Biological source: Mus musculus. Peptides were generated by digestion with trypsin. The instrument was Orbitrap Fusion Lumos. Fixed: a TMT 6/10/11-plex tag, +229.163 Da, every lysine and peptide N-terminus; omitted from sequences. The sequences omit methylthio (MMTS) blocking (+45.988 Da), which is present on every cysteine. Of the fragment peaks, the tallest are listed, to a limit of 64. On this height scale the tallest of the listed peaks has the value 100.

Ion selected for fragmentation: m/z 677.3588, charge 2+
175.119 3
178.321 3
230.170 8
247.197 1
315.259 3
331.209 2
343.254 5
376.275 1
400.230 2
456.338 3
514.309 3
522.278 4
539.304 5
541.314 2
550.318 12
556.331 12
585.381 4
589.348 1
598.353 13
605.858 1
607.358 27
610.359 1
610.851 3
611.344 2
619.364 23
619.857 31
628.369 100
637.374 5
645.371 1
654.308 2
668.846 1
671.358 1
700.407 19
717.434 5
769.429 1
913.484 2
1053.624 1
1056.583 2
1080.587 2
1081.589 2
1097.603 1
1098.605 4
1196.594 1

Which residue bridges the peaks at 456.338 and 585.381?
The gap equals 129.043 and corresponds to glutamate (E), which has a residue mass of 129.043.

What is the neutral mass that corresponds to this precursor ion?
The calculation (m/z − 1.00728) × 2 returns 1352.703 Da.

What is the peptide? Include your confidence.
LLEDS[Phospho]RGVR
Confidence: confident, 99%

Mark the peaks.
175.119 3 y1
178.321 3 ?
230.170 8 intact tag
247.197 1 ?
315.259 3 a1
331.209 2 y3
343.254 5 b1
376.275 1 ?
400.230 2 ?
456.338 3 b2
514.309 3 ?
522.278 4 ?
539.304 5 ?
541.314 2 b8-H3PO4(2+)
550.318 12 ?
556.331 12 y5-H3PO4
585.381 4 b3
589.348 1 ?
598.353 13 ?
605.858 1 ?
607.358 27 ?
610.359 1 ?
610.851 3 ?
611.344 2 ?
619.364 23 ?
619.857 31 ?
628.369 100 p-H3PO4(2+)
637.374 5 ?
645.371 1 ?
654.308 2 y5
668.846 1 p-NH3(2+)
671.358 1 y6-H3PO4
700.407 19 b4
717.434 5 ?
769.429 1 b5-H3PO4
913.484 2 y8-H3PO4
1053.624 1 ?
1056.583 2 ?
1080.587 2 ?
1081.589 2 ?
1097.603 1 ?
1098.605 4 ?
1196.594 1 ?

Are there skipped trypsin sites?
1 left uncut: after R6.

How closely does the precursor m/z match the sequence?
Compared with the calculated m/z (677.3581), the error amounts to +1.1 ppm.